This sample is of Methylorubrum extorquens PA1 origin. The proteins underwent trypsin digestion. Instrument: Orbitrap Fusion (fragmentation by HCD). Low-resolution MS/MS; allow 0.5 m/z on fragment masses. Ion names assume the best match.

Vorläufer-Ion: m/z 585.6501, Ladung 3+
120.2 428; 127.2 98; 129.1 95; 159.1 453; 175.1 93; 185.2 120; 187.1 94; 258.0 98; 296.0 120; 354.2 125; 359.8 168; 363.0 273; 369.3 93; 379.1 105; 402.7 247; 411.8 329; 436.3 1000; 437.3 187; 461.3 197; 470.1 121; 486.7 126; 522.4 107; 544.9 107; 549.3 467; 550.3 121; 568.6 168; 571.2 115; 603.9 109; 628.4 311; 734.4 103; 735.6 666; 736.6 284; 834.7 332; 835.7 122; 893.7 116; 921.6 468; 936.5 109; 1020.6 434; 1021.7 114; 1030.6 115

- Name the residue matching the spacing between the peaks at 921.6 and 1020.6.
  The gap comes to 99.0. The residue that fits is valine (V), residue mass 99.1.

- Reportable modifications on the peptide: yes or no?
  The answer is no.

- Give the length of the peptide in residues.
  Residue count: 16.

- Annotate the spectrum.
  175.1: y1, 379.1: y3, 436.3: y4, 549.3: y5, 735.6: y6, 834.7: y7, 1030.6: y9, 571.2: b5, 628.4: b6, 411.8: b8++, 921.6: b9, 461.3: b9++, 1020.6: b10, 603.9: b11++, 120.2: imm(F), 159.1: imm(W), 437.3: y4 isotope, 550.3: y5 isotope, 736.6: y6 isotope, 835.7: y7 isotope, 1021.7: b10 isotope

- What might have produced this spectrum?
  VREGEGPPVVWLGGFR, confident, 99%

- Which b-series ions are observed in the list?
  b5, b6, b8, b9, b10 and b11.

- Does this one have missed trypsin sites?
  The enzyme failed to cut after R2, giving a count of 1.